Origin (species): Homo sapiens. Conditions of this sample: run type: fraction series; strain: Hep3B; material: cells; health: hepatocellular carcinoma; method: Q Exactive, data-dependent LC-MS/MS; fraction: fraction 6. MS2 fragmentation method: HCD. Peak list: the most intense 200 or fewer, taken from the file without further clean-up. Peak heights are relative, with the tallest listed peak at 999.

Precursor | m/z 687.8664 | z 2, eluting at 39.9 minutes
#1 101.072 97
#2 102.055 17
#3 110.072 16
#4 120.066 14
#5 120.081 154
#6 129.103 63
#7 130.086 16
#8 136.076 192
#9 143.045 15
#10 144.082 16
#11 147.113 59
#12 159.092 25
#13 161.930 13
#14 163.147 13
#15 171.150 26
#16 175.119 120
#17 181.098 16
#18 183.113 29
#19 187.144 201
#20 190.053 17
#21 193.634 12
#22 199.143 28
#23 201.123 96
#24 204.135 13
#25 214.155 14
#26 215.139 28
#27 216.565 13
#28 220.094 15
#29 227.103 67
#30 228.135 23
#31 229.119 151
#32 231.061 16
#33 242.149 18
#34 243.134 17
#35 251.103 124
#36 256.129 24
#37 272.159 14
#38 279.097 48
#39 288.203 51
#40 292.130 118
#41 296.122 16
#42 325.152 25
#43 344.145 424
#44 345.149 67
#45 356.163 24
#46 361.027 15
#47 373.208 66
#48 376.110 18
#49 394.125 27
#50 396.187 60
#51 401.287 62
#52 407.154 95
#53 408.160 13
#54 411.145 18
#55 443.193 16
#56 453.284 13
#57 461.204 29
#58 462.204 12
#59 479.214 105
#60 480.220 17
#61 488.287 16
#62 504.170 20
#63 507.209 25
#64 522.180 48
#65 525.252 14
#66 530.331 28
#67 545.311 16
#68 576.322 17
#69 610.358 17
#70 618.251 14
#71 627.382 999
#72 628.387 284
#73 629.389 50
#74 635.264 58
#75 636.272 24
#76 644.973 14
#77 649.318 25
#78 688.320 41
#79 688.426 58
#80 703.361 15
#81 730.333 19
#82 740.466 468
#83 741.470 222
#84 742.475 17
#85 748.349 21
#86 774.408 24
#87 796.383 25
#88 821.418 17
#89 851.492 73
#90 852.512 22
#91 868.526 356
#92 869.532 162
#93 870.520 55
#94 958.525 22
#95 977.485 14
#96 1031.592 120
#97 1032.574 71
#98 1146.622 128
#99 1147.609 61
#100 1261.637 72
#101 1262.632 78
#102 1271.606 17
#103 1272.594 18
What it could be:
1. LDDYQLPEILR, 99%
Mods: none
Calculated mass: 1373.7191 Da
Error: -0.6 ppm
Taxon: Homo sapiens
Precursor neutral mass: 1373.718 Da
Stretches of unproven order: none
Peak labels: immonium Q = 101.072, immonium E = 102.055, immonium Y = 136.076, y1 = 175.119, a2 = 201.123, QL-CO internal = 214.155, EI-CO internal = 215.139, PE internal = 227.103, b2 = 229.119, DD internal = 231.061, QL internal = 242.149, EI internal = 243.134, DY-CO internal = 251.103, DY internal = 279.097, y2 = 288.203, YQ internal = 292.130, b3 = 344.145, b3 M+1 = 345.149, DDY internal = 394.125, y3 = 401.287, DYQ internal = 407.154, DYQ internal M+1 = 408.160, a4 = 479.214, a4 M+1 = 480.220, b4 = 507.209, DDYQ internal = 522.180, y4 = 530.331, y5-NH3 = 610.358, y5 = 627.382, y5 M+1 = 628.387, y5 M+2 = 629.389, b5 = 635.264, b5 M+1 = 636.272, b6-H2O = 730.333, y6 = 740.466, y6 M+1 = 741.470, y6 M+2 = 742.475, b6 = 748.349, y7-NH3 = 851.492, y7 = 868.526, y7 M+1 = 869.532, y8 = 1031.592, y9 = 1146.622, y10 = 1261.637, y10 M+1 = 1262.632